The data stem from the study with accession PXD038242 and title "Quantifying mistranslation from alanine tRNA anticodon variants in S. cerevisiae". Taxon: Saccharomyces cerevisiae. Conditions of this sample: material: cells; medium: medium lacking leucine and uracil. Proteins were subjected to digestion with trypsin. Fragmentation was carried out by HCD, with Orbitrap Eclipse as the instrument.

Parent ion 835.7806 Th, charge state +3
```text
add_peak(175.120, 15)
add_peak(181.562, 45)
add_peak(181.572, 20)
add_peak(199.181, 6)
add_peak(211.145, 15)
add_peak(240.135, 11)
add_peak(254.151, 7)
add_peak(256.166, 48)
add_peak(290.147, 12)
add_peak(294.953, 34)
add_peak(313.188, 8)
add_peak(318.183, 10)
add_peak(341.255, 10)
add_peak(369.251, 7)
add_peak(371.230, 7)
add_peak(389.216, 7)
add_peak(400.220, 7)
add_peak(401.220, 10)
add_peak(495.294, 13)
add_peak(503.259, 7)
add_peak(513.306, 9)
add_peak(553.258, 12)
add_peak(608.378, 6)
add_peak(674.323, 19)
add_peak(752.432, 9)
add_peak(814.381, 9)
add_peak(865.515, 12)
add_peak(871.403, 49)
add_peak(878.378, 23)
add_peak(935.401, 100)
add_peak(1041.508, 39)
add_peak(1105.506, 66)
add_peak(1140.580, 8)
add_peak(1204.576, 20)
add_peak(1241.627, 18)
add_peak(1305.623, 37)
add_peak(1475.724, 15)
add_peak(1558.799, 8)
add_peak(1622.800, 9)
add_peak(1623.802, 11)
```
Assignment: AALIGSLGSIFK(ac)TVK(ac)GGM(ox)GNNVDR
Confidence: 90%
Formula: C108H181N31O35S
Monoisotopic mass: 2504.3057 Da
Precursor mass error: +5.7 ppm
Matched intensity: 79%
Protein: Metacaspase-1 (MCA1, Q08601)
Location: 320-343
Stretches of unproven order: A1-L3, G5-S6, L7-I10, G17-M18, G19-N20
Fragment ions:
```text
add_peak(175.120, 15) <y1>
add_peak(181.562, 45) <unassigned>
add_peak(181.572, 20) <unassigned>
add_peak(199.181, 6) <unassigned>
add_peak(211.145, 15) <unassigned>
add_peak(240.135, 11) <unassigned>
add_peak(254.151, 7) <unassigned>
add_peak(256.166, 48) <b3>
add_peak(290.147, 12) <y2>
add_peak(294.953, 34) <unassigned>
add_peak(313.188, 8) <unassigned>
add_peak(318.183, 10) <int(FK(ac))>
add_peak(341.255, 10) <a4>
add_peak(369.251, 7) <b4>
add_peak(371.230, 7) <int(K(ac)TV)>
add_peak(389.216, 7) <y3>
add_peak(400.220, 7) <unassigned>
add_peak(401.220, 10) <unassigned>
add_peak(495.294, 13) <b6-H2O>
add_peak(503.259, 7) <y4>
add_peak(513.306, 9) <b6>
add_peak(553.258, 12) <y10++>
add_peak(608.378, 6) <b7-H2O>
add_peak(674.323, 19) <y6>
add_peak(752.432, 9) <b9-H2O>
add_peak(814.381, 9) <y8-CH4SO>
add_peak(865.515, 12) <b10-H2O>
add_peak(871.403, 49) <y9-CH4SO>
add_peak(878.378, 23) <y8>
add_peak(935.401, 100) <y9>
add_peak(1041.508, 39) <y10-CH4SO>
add_peak(1105.506, 66) <y10>
add_peak(1140.580, 8) <y11-CH4SO>
add_peak(1204.576, 20) <y11>
add_peak(1241.627, 18) <y12-CH4SO>
add_peak(1305.623, 37) <y12>
add_peak(1475.724, 15) <y13>
add_peak(1558.799, 8) <y14-CH4SO>
add_peak(1622.800, 9) <y14>
add_peak(1623.802, 11) <y14 M+1>
```